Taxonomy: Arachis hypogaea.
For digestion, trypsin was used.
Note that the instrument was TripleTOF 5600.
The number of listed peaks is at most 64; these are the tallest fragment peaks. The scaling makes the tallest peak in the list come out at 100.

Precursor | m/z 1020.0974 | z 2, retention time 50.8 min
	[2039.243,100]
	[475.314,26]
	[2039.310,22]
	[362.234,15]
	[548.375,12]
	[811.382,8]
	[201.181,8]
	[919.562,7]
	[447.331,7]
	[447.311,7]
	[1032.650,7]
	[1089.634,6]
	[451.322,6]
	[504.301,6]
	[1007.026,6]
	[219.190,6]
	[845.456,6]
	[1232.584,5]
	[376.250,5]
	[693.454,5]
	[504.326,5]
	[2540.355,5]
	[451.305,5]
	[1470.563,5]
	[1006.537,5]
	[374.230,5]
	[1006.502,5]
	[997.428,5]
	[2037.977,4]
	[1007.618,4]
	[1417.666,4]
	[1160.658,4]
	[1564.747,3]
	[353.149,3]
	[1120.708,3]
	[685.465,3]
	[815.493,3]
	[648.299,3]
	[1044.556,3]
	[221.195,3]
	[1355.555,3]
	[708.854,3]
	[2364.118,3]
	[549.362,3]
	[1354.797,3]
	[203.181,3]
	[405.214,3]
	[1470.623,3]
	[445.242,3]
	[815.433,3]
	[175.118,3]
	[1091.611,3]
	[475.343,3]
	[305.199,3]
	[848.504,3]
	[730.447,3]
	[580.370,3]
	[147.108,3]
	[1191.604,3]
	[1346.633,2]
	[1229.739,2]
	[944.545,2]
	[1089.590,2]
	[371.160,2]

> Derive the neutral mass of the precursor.
Using (m/z − 1.00728) × 2, the mass is 2038.180 Da.

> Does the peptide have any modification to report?
Yes. What should be reported: an iTRAQ 8-plex tag on the N-terminus and an iTRAQ 8-plex tag on K13.

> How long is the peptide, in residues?
The peptide has 13 residues.

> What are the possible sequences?
(+304.21)-GLPIYAISQVLEK(+304.21)
P(correct): 99%
Other candidates: none

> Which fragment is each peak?
y1 = 451.322 | y2 = 580.370 | y3 = 693.454 | y6 = 1007.618 | y6++ = 504.301 | y7 = 1120.708 | y9 = 1354.797 | b1 = 362.234 | b2 = 475.314 | b4 = 685.465 | b5 = 848.504 | b6 = 919.562 | b7 = 1032.650 | b9-H2O = 1229.739 | a2 = 447.331 | parent = 2039.243

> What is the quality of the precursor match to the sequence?
With a calculated m/z of 1020.1217, the error comes to -23.8 ppm.

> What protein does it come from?
Pro-apoptotic serine protease NMA111 (Ahy_A03g011350, A0A445DQH7), residues 833 to 845; it is shared, with other genes numbering 1.

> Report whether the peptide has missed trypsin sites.
No site was missed.

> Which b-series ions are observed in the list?
b1, b2, b4, b5, b6 and b7.